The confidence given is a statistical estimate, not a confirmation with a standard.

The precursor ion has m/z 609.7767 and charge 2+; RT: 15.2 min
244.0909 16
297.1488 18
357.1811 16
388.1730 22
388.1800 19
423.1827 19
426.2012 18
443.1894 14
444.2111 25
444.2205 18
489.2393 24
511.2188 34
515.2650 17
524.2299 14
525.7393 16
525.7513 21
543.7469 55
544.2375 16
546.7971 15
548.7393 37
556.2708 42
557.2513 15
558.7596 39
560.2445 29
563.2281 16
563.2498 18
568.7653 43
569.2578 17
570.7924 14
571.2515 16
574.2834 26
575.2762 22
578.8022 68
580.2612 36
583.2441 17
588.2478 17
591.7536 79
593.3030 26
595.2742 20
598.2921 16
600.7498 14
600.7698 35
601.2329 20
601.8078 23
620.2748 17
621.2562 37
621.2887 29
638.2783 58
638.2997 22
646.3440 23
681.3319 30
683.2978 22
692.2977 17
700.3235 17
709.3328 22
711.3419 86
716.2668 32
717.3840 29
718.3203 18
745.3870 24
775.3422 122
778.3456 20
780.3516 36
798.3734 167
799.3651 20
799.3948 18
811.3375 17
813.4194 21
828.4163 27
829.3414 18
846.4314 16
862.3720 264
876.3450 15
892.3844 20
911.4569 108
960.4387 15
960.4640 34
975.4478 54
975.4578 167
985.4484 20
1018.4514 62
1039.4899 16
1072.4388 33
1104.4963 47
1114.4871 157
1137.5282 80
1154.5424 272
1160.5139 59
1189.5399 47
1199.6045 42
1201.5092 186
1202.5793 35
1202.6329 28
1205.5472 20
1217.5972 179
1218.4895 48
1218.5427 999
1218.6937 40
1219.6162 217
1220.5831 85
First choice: NELSHQSM[Oxidation]EK (99%)
PTMs: oxidation on M8
Monoisotopic mass: 1217.5347 Da
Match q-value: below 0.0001
Neutral mass: 1217.539 Da
Residues whose order the peaks leave open: M8-E9
Annotated peaks: 1218.5427 = parent | 862.3720 = y7 | 798.3734 = y7-CH4SO | 975.4578 = y8 | 775.3422 = y6 | 911.4569 = y8-CH4SO | 711.3419 = y6-CH4SO | 638.2783 = y5 | 543.7469 = y9-H2O^2 | 1104.4963 = y9 | 621.2562 = y5-NH3 | 600.7698 = parent-H2O^2 | 1072.4388 = b9 | 681.3319 = a6 | 574.2834 = y5-CH4SO | 444.2111 = b4 | 388.1730 = y6^2 | 709.3328 = b6 | 778.3456 = b7-H2O | 423.1827 = y3 | 426.2012 = b4-H2O | 563.2498 = b5-H2O | 620.2748 = y5-H2O | 692.2977 = b6-NH3 | 544.2375 = y9-NH3^2 | 244.0909 = b2 | 357.1811 = b3

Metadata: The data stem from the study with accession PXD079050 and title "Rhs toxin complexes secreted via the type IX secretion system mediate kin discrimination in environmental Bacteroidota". Species: Chryseobacterium nematophagum. Conditions of this sample: material: culture supernatant (secreted proteins); time: overnight culture; extract: TCA precipitation. Protein digestion was performed with trypsin. Instrument: timsTOF HT.